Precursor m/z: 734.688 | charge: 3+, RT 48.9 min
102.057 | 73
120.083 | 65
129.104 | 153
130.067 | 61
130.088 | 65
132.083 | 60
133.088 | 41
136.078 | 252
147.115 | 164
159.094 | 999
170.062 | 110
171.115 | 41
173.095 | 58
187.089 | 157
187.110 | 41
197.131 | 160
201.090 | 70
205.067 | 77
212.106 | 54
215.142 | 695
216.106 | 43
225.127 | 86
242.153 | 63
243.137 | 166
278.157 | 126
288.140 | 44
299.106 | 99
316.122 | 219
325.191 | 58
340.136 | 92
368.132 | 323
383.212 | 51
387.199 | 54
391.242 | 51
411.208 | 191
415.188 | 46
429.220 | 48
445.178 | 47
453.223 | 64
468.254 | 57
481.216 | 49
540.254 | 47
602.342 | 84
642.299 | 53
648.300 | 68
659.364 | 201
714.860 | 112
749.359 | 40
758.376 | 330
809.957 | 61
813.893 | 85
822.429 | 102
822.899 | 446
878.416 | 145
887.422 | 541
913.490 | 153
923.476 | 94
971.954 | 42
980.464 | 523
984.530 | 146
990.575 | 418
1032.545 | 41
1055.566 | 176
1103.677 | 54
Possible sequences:
1. ELWEESGRYETYGPNLMK: confident
Modified residues: none; Formula: C98H144N24O32S; Intensity explained: 64%; Bonds covered: 12 of 17; Protein match: Proline--tRNA ligase (proS, A0AAW8RAA0); Protein positions: 78-95; Taxon: Carnobacterium divergens; Residues the ladder does not order: E1-L2, G7-E10, P14-N15
Assignments: 147.115 [y1] | 278.157 [y2] | 391.242 [y3] | 602.342 [y5] | 659.364 [y6] | 822.429 [y7] | 923.476 [y8] | 714.860 [y12²⁺] | 758.376 [y13²⁺] | 822.899 [y14²⁺] | 887.422 [y15²⁺] | 980.464 [y16²⁺] | 243.137 [b2] | 429.220 [b3] | 129.104 [y1-H2O] | 130.088 [y1-NH3] | 813.893 [y14-H2O²⁺] | 878.416 [y15-H2O²⁺] | 971.954 [y16-NH3²⁺] | 225.127 [b2-H2O] | 411.208 [b3-H2O] | 540.254 [b4-H2O] | 102.057 [a1] | 215.142 [a2] | 212.106 [int. PN] | 325.191 [int. PNL] | 445.178 [int. WEE] | 136.078 [immonium Y] | 159.094 [immonium W]
Looks chimeric with: AEDVAAGFQIYASK, charge 2, m/z 735.38; its peaks: 201.090 [b2] | 415.188 [b4] | 468.254 [y4] | 913.490 [y8] | 984.530 [y9] | 1055.566 [y10]

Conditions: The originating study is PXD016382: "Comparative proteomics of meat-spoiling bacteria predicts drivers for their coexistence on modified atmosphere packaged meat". The sample: material: bacterial cells; medium: meat simulation medium; time: exponential growth phase. The peptides come from proteins digested with trypsin. How were the spectra acquired? On Q Exactive HF-X, using HCD.